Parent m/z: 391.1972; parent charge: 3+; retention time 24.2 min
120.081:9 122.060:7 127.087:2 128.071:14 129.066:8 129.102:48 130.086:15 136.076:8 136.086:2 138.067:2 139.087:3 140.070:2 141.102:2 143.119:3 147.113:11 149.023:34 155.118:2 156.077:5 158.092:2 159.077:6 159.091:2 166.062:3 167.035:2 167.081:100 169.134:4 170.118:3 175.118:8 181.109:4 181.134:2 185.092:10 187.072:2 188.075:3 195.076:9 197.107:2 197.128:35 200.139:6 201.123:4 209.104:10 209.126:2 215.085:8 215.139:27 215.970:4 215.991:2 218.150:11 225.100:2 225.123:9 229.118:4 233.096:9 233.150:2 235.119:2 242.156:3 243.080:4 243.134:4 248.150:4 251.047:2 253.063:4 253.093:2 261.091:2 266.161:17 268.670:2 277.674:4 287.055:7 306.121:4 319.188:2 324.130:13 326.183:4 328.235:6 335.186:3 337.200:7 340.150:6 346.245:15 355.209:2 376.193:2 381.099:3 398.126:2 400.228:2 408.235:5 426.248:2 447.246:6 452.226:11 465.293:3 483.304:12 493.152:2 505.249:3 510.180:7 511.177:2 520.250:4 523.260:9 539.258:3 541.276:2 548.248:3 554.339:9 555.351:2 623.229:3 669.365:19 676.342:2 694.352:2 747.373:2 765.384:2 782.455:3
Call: EMEIDAHKAK
Conf.: confident, 99%
Modified residues: none
Chemical formula: C49H82N14O17S
Mass error: -0.5 ppm
Share of listed intensity explained: 27%
Backbone bonds with an ion: 8 of 9
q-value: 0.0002
Measured neutral mass: 1170.570 Da
Residues the ladder does not order: E1-M2
What each peak is:
| m/z | ion |
|---|---|
| 129.102 | y1-18 |
| 669.365 | y6 |
| 130.086 | y1-17 |
| 346.245 | y3 |
| 483.304 | y4 |
| 218.150 | y2 |
| 147.113 | y1 |
| 554.339 | y5 |
| 233.096 | a2 |
| 447.246 | y8-18^2 |
| 200.139 | y2-18 |
| 328.235 | y3-18 |
| 326.183 | y6-18^2 |
| 277.674 | y5^2 |
| 201.123 | y2-17 |
| 243.080 | b2-18 |
| 242.156 | y4^2 |
| 335.186 | y6^2 |
| 782.455 | y7 |
| 465.293 | y4-18 |
| 261.091 | b2 |

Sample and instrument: The sample: material: conidial surface peptides (trypsin shaving); medium: potato dextrose agar. The sample was digested using trypsin. Spectra were acquired on Q Exactive HF.